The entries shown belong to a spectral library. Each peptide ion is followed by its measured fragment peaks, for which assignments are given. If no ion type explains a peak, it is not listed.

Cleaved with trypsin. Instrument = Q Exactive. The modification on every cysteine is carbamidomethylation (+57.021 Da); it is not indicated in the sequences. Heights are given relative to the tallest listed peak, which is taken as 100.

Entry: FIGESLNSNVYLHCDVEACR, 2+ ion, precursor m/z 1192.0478
Ion at 175.119, int. 38 <y1>
Ion at 187.071, int. 10 <int. GE>
Ion at 233.165, int. 43 <a2>
Ion at 261.160, int. 26 <b2>
Ion at 300.155, int. 9 <int. IGE>
Ion at 406.186, int. 53 <y3>
Ion at 415.194, int. 8 <int. NSNV>
Ion at 535.229, int. 23 <y4>
Ion at 634.298, int. 53 <y5>
Ion at 749.324, int. 8 <y6>
Ion at 909.357, int. 50 <y7>
Ion at 1046.414, int. 100 <y8>
Ion at 1159.498, int. 60 <y9>
Ion at 1322.561, int. 79 <y10>
Ion at 1421.623, int. 13 <y11>
Ion at 1535.670, int. 9 <y12>
Ion at 1622.701, int. 14 <y13>
Ion at 1736.746, int. 35 <y14>
Ion at 1977.902, int. 9 <b17>
Chance of being right: 0.99

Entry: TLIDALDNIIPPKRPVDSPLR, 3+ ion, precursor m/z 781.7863
Ion at 175.119, int. 14 <y1>
Ion at 187.144, int. 100 <a2>
Ion at 201.123, int. 4 <int. ID-CO>
Ion at 215.139, int. 76 <b2>
Ion at 228.134, int. 3 <y4-NH3++>
Ion at 229.118, int. 11 <int. ID>
Ion at 300.156, int. 11 <int. IDA>
Ion at 343.160, int. 3 <int. LDN>
Ion at 443.250, int. 4 <b4>
Ion at 472.288, int. 69 <y4>
Ion at 496.276, int. 9 <b5-H2O>
Ion at 514.287, int. 5 <b5>
Ion at 631.372, int. 15 <y11++>
Ion at 687.912, int. 4 <y12++>
Ion at 783.434, int. 3 <y7>
Ion at 801.477, int. 4 <y14++>
Ion at 1008.563, int. 3 <y18++>
Ion at 1065.101, int. 4 <y19++>
Chance of being right: 0.99